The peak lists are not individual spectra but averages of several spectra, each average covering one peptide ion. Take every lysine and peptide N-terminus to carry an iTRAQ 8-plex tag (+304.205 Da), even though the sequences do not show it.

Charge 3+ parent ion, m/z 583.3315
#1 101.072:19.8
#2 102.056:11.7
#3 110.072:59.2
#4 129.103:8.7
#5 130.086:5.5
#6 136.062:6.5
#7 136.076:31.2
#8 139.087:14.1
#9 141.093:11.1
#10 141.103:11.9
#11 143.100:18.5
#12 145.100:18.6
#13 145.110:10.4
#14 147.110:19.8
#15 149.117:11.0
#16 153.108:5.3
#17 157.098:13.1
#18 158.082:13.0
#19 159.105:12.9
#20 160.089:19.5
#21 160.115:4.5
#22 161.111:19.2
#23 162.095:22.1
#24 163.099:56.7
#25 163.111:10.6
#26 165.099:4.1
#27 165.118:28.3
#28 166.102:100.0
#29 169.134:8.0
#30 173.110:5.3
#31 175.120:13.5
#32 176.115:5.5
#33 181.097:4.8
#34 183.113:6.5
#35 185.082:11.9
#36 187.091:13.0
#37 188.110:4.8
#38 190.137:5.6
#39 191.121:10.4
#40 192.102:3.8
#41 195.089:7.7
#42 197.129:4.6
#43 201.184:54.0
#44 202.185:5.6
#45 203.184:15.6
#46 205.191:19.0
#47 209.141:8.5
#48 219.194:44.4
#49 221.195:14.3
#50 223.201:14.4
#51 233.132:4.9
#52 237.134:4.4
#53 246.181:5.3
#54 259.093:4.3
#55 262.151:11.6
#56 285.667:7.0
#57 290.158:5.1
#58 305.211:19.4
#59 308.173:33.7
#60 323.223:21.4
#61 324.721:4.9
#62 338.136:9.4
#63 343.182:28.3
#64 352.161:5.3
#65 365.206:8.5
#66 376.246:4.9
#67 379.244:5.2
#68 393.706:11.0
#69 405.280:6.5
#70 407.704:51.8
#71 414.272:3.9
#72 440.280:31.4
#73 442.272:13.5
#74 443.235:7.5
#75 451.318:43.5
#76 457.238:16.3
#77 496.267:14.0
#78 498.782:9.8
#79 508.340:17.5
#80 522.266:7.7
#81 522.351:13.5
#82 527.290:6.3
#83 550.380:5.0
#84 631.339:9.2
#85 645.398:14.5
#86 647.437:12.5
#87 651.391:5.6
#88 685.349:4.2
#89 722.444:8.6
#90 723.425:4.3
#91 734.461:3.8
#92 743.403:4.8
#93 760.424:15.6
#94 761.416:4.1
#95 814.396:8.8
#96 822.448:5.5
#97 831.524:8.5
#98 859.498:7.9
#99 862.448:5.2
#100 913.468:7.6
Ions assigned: 451.318 = y1+, 522.351 = y2+, 651.391 = y3+, 722.444 = y4+, 442.272 = b1+, 285.667 = b2++, 685.349 = b3+, 343.182 = b3++, 814.396 = b4+, 407.704 = b4++, 913.468 = b5+, 457.238 = b5++, 414.272 = a1+, 101.072 = immonium Q, 102.056 = immonium E, 110.072 = immonium H, 305.211 = cleaved tag
Leading candidate: HQDEVLAEAK [almost certain]
Theoretical neutral mass: 1746.9726 Da; Matched intensity: 23%; Order not fixed by the main ion series: none

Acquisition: organism=Escherichia coli. The technique used to fragment the peptides was HCD.